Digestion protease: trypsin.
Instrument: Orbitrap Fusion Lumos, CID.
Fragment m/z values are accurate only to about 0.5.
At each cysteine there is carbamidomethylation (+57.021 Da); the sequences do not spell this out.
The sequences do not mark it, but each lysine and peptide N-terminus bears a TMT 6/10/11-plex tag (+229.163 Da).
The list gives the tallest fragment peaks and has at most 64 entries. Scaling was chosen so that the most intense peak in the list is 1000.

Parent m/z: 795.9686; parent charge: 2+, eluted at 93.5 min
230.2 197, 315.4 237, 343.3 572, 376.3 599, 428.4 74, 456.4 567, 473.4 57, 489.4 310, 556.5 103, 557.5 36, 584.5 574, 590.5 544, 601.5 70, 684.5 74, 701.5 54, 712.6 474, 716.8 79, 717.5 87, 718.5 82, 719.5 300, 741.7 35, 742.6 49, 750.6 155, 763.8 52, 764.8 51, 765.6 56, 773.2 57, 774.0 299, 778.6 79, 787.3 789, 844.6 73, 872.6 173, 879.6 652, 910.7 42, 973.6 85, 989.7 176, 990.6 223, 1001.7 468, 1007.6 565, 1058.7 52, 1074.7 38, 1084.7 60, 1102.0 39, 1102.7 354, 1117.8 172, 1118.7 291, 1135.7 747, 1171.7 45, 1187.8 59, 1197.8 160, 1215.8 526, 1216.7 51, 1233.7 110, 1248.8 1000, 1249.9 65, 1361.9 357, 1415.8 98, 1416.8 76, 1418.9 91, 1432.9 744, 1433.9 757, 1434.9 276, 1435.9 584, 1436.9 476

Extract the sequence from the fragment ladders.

With m/z 795.9686 and charge 2+, the precursor has a neutral mass of 1589.923 Da.

y-ion series, C-terminus onward, starting at 19.018 (water plus a proton):
y1 376.3: +357.3 = K(+229.16)
y2 489.4: +113.1 = L/I
y3 590.5: +101.1 = T
y4 719.5: +129.0 = E
y5 879.6: +160.1 = C(+57.02)
y6 1007.6: +128.0 = Q
y7 1135.7: +128.1 = Q
y8 1248.8: +113.1 = L/I
The last y ion falls 342.1 short of MH+, which corresponds to L/I with the terminal +229.16

b ions: N-terminus first, starting mass one proton (1.007):
b1 343.3: +342.3 = L/I with the terminal +229.16
b2 456.4: +113.1 = L/I
b3 584.5: +128.1 = Q
b4 712.6: +128.1 = Q
b5 872.6: +160.0 = C(+57.02)
b6 1001.7: +129.1 = E
b7 1102.7: +101.0 = T
b8 1215.8: +113.1 = L/I
From the final b ion to the full peptide (MH+, water subtracted): 357.1 = K(+229.16)

Matched peptide: LLQQCETLK. Calculated mass: 1589.922 Da. Note that the steps do not separate L from I.

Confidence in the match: 99%
Identified fragments:
a1 315.4
b1 343.3
y1 376.3
a2 428.4
b2 456.4
y2 489.4
a3 556.5
b3 584.5
y3 590.5
a4 684.5
y4-H2O 701.5
b4 712.6
y4 719.5
precursor-H2O²⁺ 787.3
a5 844.6
b5 872.6
y5 879.6
a6 973.6
y6-H2O 989.7
y6-NH3 990.6
b6 1001.7
y6 1007.6
a7 1074.7
b7-H2O 1084.7
b7 1102.7
y7-H2O 1117.8
y7-NH3 1118.7
y7 1135.7
a8 1187.8
b8-H2O 1197.8
b8 1215.8
b8+i 1216.7
y8 1248.8
y8+i 1249.9